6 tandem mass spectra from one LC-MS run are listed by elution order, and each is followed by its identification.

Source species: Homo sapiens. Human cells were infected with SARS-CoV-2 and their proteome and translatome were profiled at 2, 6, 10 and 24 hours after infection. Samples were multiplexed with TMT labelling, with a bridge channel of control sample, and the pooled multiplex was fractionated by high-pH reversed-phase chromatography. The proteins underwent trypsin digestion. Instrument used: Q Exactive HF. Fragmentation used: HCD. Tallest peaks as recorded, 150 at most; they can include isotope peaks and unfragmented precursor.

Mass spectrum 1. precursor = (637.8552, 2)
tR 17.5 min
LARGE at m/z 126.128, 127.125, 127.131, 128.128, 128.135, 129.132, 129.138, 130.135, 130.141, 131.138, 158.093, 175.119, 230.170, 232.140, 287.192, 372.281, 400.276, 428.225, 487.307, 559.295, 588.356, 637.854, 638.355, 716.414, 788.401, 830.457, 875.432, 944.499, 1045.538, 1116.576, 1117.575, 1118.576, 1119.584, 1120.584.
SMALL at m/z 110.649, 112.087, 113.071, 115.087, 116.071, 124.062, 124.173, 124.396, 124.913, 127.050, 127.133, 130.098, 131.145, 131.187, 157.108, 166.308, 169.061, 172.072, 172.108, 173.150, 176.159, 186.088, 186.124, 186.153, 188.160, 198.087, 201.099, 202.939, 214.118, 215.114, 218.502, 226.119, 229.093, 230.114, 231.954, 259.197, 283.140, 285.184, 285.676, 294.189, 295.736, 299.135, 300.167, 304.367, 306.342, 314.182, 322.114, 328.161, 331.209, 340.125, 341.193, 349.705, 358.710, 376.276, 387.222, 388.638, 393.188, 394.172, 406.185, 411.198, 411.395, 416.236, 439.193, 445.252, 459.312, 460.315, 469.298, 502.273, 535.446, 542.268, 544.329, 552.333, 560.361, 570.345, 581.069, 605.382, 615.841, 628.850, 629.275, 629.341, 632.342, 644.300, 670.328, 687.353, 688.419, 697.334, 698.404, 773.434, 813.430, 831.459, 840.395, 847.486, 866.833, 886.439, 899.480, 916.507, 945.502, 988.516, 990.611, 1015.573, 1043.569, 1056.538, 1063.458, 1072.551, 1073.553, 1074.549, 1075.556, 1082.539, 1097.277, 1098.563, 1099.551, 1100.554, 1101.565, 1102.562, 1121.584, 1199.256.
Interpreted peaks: 175.119 is y1 | 232.140 is y2 | 331.209 is y3 | 445.252 is y4 | 502.273 is y5 | 559.295 is y6 | 687.353 is y7 | 788.401 is y8 | 875.432 is y9 | 988.516 is y10 | 287.192 is b1 | 400.276 is b2 | 487.307 is b3 | 588.356 is b4 | 716.414 is b5 | 773.434 is b6 | 830.457 is b7 | 944.499 is b8 | 1043.569 is b9 | 157.108 is y1-H2O | 158.093 is y1-NH3 | 215.114 is y2-NH3 | 314.182 is y3-NH3 | 428.225 is y4-NH3 | 542.268 is y6-NH3 | 670.328 is y7-NH3 | 469.298 is b3-H2O | 570.345 is b4-H2O | 698.404 is b5-H2O | 813.430 is b7-NH3 | 259.197 is a1 | 372.281 is a2 | 459.312 is a3 | 560.361 is a4 | 688.419 is a5 | 916.507 is a8 | 1015.573 is a9 | 628.850 is precursor-H2O(2+) | 629.341 is precursor-NH3(2+) | 637.854 is precursor(2+) | 172.072 is int. GN | 186.088 is int. QG | 186.124 is int. NV-CO | 214.118 is int. NV | 229.093 is int. GGN | 230.114 is int. TQ | 328.161 is int. GGNV | 112.087 is immonium R-NH3 | 230.170 is tag ion | 126.128 is reporter ion | 127.125 is reporter ion | 127.131 is reporter ion | 127.133 is reporter ion | 128.128 is reporter ion | 128.135 is reporter ion | 129.132 is reporter ion | 129.138 is reporter ion | 130.135 is reporter ion | 130.141 is reporter ion | 131.138 is reporter ion | 131.145 is reporter ion | 460.315 is a3 isotope | 638.355 is precursor(2+) isotope | 831.459 is b7 isotope | 945.502 is b8 isotope
Sequence: [TMT6plex]-GLSTQGGNVGR 0.99
Chemical formula: C49[13C]4H92N17[15N]O18; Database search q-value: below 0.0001

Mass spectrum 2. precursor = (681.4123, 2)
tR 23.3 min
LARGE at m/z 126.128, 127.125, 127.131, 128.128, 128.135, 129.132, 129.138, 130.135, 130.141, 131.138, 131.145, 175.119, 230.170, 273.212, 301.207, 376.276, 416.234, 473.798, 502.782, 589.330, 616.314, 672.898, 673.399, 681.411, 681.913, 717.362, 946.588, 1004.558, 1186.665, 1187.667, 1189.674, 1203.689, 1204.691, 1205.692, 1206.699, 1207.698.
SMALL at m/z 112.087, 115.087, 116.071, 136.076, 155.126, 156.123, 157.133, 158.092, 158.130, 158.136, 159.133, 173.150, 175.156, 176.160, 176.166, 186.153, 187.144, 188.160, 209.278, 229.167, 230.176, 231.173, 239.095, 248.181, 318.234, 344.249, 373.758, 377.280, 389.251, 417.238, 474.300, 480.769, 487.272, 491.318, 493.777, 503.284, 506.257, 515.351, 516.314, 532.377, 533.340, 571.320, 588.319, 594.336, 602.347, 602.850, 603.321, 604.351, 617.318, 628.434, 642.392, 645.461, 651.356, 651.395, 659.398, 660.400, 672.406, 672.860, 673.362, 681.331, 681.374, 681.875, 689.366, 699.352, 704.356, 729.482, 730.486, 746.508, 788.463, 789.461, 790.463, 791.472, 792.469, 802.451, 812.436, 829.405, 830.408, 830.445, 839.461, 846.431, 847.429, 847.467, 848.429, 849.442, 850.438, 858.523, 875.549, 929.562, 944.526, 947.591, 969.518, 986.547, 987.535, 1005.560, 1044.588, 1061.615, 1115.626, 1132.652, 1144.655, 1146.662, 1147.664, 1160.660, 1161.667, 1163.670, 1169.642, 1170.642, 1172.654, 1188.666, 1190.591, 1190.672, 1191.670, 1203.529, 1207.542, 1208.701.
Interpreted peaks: 376.276 is y1 | 532.377 is y2 | 645.461 is y3 | 746.508 is y4 | 373.758 is y4(2+) | 875.549 is y5 | 946.588 is y6 | 473.798 is y6(2+) | 1061.615 is y7 | 301.207 is b1 | 416.234 is b2 | 487.272 is b3 | 616.314 is b4 | 717.362 is b5 | 830.445 is b6 | 986.547 is b7 | 493.777 is b7(2+) | 515.351 is y2-NH3 | 628.434 is y3-NH3 | 729.482 is y4-NH3 | 858.523 is y5-NH3 | 929.562 is y6-NH3 | 1044.588 is y7-NH3 | 699.352 is b5-H2O | 812.436 is b6-H2O | 969.518 is b7-NH3 | 273.212 is a1 | 588.319 is a4 | 689.366 is a5 | 802.451 is a6 | 672.406 is precursor-H2O(2+) | 672.898 is precursor-NH3(2+) | 681.411 is precursor(2+) | 112.087 is immonium R-NH3 | 230.170 is tag ion | 126.128 is reporter ion | 127.125 is reporter ion | 127.131 is reporter ion | 128.128 is reporter ion | 128.135 is reporter ion | 129.132 is reporter ion | 129.138 is reporter ion | 130.135 is reporter ion | 130.141 is reporter ion | 131.138 is reporter ion | 131.145 is reporter ion | 231.173 is tag ion isotope | 377.280 is y1 isotope | 417.238 is b2 isotope | 474.300 is y6(2+) isotope | 617.318 is b4 isotope | 673.399 is precursor-NH3(2+) isotope | 681.913 is precursor(2+) isotope | 730.486 is y4-NH3 isotope | 947.591 is y6 isotope
Sequence: [TMT6plex]-ADAETLRK[TMT6plex] 0.99
Chemical formula: C53[13C]8H106N14[15N]2O18; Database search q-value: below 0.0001

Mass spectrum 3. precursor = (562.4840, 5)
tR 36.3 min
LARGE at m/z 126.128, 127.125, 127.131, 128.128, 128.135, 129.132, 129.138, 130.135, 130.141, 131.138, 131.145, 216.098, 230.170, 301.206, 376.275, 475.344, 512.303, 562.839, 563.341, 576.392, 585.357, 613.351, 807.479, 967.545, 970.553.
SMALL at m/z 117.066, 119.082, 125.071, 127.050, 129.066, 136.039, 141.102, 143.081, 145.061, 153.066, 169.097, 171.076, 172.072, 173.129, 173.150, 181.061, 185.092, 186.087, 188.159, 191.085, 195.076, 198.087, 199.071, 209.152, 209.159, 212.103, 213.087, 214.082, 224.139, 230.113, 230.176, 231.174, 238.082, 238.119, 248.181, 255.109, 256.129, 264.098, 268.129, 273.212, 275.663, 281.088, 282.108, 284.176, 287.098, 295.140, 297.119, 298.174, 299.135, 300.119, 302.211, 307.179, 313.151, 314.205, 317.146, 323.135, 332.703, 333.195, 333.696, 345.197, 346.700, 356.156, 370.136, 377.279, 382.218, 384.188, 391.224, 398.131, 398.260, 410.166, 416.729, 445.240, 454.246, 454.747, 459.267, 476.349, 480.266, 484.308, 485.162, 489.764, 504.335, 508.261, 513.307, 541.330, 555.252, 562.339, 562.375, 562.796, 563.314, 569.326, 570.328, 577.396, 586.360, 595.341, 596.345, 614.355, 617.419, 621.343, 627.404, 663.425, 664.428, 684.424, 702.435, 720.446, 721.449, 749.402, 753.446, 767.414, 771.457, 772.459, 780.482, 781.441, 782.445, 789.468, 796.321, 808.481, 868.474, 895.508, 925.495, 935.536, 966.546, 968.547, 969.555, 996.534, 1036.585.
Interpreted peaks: 376.275 is y1 | 475.344 is y2 | 576.392 is y3 | 663.425 is y4 | 720.446 is y5 | 807.479 is y6 | 935.536 is y7 | 1036.585 is y8 | 301.206 is b1 | 398.260 is b2 | 512.303 is b3 | 613.351 is b4 | 781.441 is b6 | 868.474 is b7 | 925.495 is b8 | 996.534 is b9 | 702.435 is y5-H2O | 789.468 is y6-H2O | 459.267 is y7-H2O(2+) | 595.341 is b4-H2O | 273.212 is a1 | 484.308 is a3 | 585.357 is a4 | 753.446 is a6 | 117.066 is int. SG-CO | 127.050 is int. SG-H2O | 129.066 is int. GA | 141.102 is int. PA-CO | 145.061 is int. SG | 169.097 is int. PA | 172.072 is int. NG | 186.087 is int. AN | 198.087 is int. NT-H2O | 212.103 is int. PN | 216.098 is int. NT | 230.113 is int. QT | 238.119 is int. PAS-H2O | 256.129 is int. PAS | 287.098 is int. NGD | 295.140 is int. PNT-H2O | 299.135 is int. SQT-H2O | 313.151 is int. PNT | 317.146 is int. SQT | 384.188 is int. NTPA | 230.170 is tag ion | 126.128 is reporter ion | 127.125 is reporter ion | 127.131 is reporter ion | 128.128 is reporter ion | 128.135 is reporter ion | 129.132 is reporter ion | 129.138 is reporter ion | 130.135 is reporter ion | 130.141 is reporter ion | 131.138 is reporter ion | 131.145 is reporter ion | 231.174 is tag ion isotope | 302.211 is b1 isotope | 377.279 is y1 isotope | 476.349 is y2 isotope | 513.307 is b3 isotope | 577.396 is y3 isotope | 586.360 is a4 isotope | 596.345 is b4-H2O isotope | 614.355 is b4 isotope | 664.428 is y4 isotope | 721.449 is y5 isotope | 782.445 is b6 isotope | 808.481 is y6 isotope
Sequence: [TMT6plex]-APNTPASGANGDGSMSQTQSGSTVK[TMT6plex] 0.99
Chemical formula: C108[13C]8H192N32[15N]2O44S; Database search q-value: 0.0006

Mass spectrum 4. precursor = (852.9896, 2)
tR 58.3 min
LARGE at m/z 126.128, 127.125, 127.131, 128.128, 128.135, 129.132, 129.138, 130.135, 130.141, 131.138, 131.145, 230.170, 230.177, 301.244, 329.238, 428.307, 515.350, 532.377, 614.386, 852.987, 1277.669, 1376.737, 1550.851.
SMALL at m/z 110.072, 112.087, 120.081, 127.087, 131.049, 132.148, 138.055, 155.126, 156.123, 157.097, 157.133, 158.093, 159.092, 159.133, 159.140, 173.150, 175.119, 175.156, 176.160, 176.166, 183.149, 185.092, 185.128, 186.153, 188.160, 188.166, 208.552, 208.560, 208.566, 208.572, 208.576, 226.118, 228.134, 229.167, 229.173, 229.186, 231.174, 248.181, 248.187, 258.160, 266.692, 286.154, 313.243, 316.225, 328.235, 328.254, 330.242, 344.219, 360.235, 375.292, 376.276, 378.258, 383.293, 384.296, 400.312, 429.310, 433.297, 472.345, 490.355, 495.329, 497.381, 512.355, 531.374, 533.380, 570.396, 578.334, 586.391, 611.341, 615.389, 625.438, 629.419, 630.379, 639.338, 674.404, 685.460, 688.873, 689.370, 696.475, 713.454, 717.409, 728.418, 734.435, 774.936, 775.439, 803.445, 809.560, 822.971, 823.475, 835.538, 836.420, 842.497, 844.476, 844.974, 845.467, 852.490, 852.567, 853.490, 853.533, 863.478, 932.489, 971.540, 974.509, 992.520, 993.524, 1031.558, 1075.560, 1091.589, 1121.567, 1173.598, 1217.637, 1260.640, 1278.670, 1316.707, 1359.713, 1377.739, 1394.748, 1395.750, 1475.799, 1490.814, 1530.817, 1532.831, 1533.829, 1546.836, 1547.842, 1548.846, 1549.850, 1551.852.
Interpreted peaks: 175.119 is y1 | 532.377 is y2 | 734.435 is y4 | 863.478 is y5 | 992.520 is y6 | 1091.589 is y7 | 1277.669 is y8 | 639.338 is y8(2+) | 1376.737 is y9 | 688.873 is y9(2+) | 329.238 is b1 | 428.307 is b2 | 614.386 is b3 | 713.454 is b4 | 842.497 is b5 | 971.540 is b6 | 1173.598 is b8 | 158.093 is y1-NH3 | 515.350 is y2-NH3 | 630.379 is y3-NH3 | 717.409 is y4-NH3 | 974.509 is y6-H2O | 1260.640 is y8-NH3 | 1359.713 is y9-NH3 | 301.244 is a1 | 400.312 is a2 | 586.391 is a3 | 685.460 is a4 | 844.476 is precursor-NH3(2+) | 852.987 is precursor(2+) | 258.160 is int. VW-CO | 286.154 is int. VW | 689.370 is int. ESDK[TMT6plex] | 112.087 is immonium R-NH3 | 159.092 is immonium W | 230.170 is tag ion | 126.128 is reporter ion | 127.125 is reporter ion | 127.131 is reporter ion | 128.128 is reporter ion | 128.135 is reporter ion | 129.132 is reporter ion | 129.138 is reporter ion | 130.135 is reporter ion | 130.141 is reporter ion | 131.138 is reporter ion | 131.145 is reporter ion | 132.148 is reporter ion isotope | 231.174 is tag ion isotope | 330.242 is b1 isotope | 429.310 is b2 isotope | 533.380 is y2 isotope | 615.389 is b3 isotope | 844.974 is precursor-NH3(2+) isotope | 853.490 is precursor(2+) isotope | 993.524 is y6 isotope | 1278.670 is y8 isotope | 1377.739 is y9 isotope
Sequence: [TMT6plex]-VVWVEESDK[TMT6plex]R 0.99
Chemical formula: C71[13C]8H127N17[15N]2O22; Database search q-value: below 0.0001

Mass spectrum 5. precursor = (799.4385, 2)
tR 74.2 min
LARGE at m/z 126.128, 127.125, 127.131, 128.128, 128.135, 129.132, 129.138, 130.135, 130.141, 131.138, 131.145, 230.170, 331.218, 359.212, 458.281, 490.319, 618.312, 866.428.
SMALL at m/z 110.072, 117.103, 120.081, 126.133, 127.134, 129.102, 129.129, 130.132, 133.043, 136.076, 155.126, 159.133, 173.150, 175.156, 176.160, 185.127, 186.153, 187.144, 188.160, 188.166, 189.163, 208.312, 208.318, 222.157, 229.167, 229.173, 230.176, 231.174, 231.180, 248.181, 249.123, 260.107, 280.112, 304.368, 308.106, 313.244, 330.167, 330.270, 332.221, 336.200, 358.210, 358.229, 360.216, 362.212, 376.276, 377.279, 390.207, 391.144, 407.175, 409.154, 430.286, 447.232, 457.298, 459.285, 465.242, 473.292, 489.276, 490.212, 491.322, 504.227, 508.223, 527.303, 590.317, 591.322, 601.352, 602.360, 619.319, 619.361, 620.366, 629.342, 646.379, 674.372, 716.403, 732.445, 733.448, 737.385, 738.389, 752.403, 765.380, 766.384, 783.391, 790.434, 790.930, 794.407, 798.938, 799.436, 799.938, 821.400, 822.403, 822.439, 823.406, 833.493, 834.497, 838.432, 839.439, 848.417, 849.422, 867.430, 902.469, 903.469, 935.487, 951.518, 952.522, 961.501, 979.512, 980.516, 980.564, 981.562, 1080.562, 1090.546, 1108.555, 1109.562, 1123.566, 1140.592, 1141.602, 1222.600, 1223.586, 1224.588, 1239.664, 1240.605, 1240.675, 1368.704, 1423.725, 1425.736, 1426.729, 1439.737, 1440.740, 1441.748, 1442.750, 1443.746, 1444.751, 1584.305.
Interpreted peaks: 376.276 is y1 | 490.319 is y2 | 619.361 is y3 | 732.445 is y4 | 833.493 is y5 | 980.564 is y6 | 1140.592 is y7 | 1239.664 is y8 | 359.212 is b1 | 458.281 is b2 | 618.312 is b3 | 765.380 is b4 | 866.428 is b5 | 979.512 is b6 | 1108.555 is b7 | 1222.600 is b8 | 473.292 is y2-NH3 | 601.352 is y3-H2O | 358.210 is y4-NH3(2+) | 1123.566 is y7-NH3 | 848.417 is b5-H2O | 961.501 is b6-H2O | 1090.546 is b7-H2O | 331.218 is a1 | 430.286 is a2 | 590.317 is a3 | 737.385 is a4 | 838.432 is a5 | 951.518 is a6 | 1080.562 is a7 | 790.434 is precursor-H2O(2+) | 799.436 is precursor(2+) | 249.123 is int. FT | 260.107 is int. VC[Carbamidomethyl] | 280.112 is int. C[Carbamidomethyl]F-CO | 308.106 is int. C[Carbamidomethyl]F | 391.144 is int. C[Carbamidomethyl]FT-H2O | 407.175 is int. VC[Carbamidomethyl]F | 409.154 is int. C[Carbamidomethyl]FT | 508.223 is int. VC[Carbamidomethyl]FT | 120.081 is immonium F | 133.043 is immonium C(cam) | 230.170 is tag ion | 126.128 is reporter ion | 126.133 is reporter ion | 127.125 is reporter ion | 127.131 is reporter ion | 127.134 is reporter ion | 128.128 is reporter ion | 128.135 is reporter ion | 129.129 is reporter ion | 129.132 is reporter ion | 129.138 is reporter ion | 130.132 is reporter ion | 130.135 is reporter ion | 130.141 is reporter ion | 131.138 is reporter ion | 131.145 is reporter ion | 231.174 is tag ion isotope | 332.221 is a1 isotope | 360.216 is b1 isotope | 377.279 is y1 isotope | 459.285 is b2 isotope | 491.322 is y2 isotope | 591.322 is a3 isotope | 602.360 is y3-H2O isotope | 619.319 is b3 isotope | 620.366 is y3 isotope | 733.448 is y4 isotope | 738.389 is a4 isotope | 766.384 is b4 isotope | 790.930 is precursor-H2O(2+) isotope | 799.938 is precursor(2+) isotope | 834.497 is y5 isotope | 839.439 is a5 isotope | 849.422 is b5-H2O isotope | 867.430 is b5 isotope | 952.522 is a6 isotope | 980.516 is b6 isotope | 981.562 is y6 isotope | 1109.562 is b7 isotope | 1141.602 is y7 isotope | 1240.675 is y8 isotope
Sequence: [TMT6plex]-EVC[Carbamidomethyl]FTIENK[TMT6plex] 0.99
Chemical formula: C65[13C]8H118N14[15N]2O21S; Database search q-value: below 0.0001

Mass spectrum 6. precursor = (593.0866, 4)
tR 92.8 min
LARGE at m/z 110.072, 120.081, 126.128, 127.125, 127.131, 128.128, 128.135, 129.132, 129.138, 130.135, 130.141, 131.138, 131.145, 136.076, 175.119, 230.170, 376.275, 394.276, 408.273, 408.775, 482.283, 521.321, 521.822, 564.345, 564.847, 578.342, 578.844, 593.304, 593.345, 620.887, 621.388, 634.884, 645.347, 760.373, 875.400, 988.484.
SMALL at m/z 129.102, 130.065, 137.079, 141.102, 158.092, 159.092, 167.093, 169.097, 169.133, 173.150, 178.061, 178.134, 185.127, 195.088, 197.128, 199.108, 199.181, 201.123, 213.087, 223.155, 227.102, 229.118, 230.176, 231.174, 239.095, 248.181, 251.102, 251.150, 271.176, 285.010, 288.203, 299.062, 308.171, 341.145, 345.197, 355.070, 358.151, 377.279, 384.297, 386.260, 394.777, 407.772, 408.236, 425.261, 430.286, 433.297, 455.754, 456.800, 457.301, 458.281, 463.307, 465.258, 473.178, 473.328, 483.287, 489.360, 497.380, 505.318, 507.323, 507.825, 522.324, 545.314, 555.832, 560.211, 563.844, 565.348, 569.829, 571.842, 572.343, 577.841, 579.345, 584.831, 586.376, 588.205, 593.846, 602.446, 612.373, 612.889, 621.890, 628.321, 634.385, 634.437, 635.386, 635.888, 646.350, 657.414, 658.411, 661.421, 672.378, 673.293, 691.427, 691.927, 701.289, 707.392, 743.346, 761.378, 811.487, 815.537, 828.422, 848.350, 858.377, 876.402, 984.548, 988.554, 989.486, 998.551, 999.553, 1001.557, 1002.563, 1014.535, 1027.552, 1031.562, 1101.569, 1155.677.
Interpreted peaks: 175.119 is y1 | 288.203 is y2 | 425.261 is y3 | 482.283 is y4 | 645.347 is y5 | 760.373 is y6 | 875.400 is y7 | 988.484 is y8 | 1101.569 is y9 | 345.197 is b1 | 458.281 is b2 | 815.537 is b3 | 408.273 is b3(2+) | 456.800 is b4(2+) | 521.321 is b5(2+) | 1155.677 is b6 | 578.342 is b6(2+) | 634.884 is b7(2+) | 691.427 is b8(2+) | 158.092 is y1-NH3 | 271.176 is y2-NH3 | 408.236 is y3-NH3 | 465.258 is y4-NH3 | 628.321 is y5-NH3 | 743.346 is y6-NH3 | 858.377 is y7-NH3 | 569.829 is b6-NH3(2+) | 430.286 is a2 | 167.093 is int. GH-CO | 195.088 is int. GH | 199.108 is int. PE-CO | 201.123 is int. LD-CO | 223.155 is int. HI-CO | 227.102 is int. PE | 229.118 is int. LD | 251.150 is int. HI | 308.171 is int. GHI | 341.145 is int. PEN | 358.151 is int. YGH | 473.178 is int. DYGH | 110.072 is immonium H | 136.076 is immonium Y | 230.170 is tag ion | 126.128 is reporter ion | 127.125 is reporter ion | 127.131 is reporter ion | 128.128 is reporter ion | 128.135 is reporter ion | 129.132 is reporter ion | 129.138 is reporter ion | 130.135 is reporter ion | 130.141 is reporter ion | 131.138 is reporter ion | 131.145 is reporter ion | 137.079 is immonium Y isotope | 231.174 is tag ion isotope | 408.775 is b3(2+) isotope | 457.301 is b4(2+) isotope | 483.287 is y4 isotope | 521.822 is b5(2+) isotope | 522.324 is b5(2+) 2nd isotope | 578.844 is b6(2+) isotope | 579.345 is b6(2+) 2nd isotope | 635.386 is b7(2+) isotope | 635.888 is b7(2+) 2nd isotope | 646.350 is y5 isotope | 691.927 is b8(2+) isotope | 761.378 is y6 isotope | 876.402 is y7 isotope | 989.486 is y8 isotope
Sequence: [TMT6plex]-DLK[TMT6plex]PENILLDDYGHIR 0.99
Chemical formula: C101[13C]8H175N25[15N]2O31; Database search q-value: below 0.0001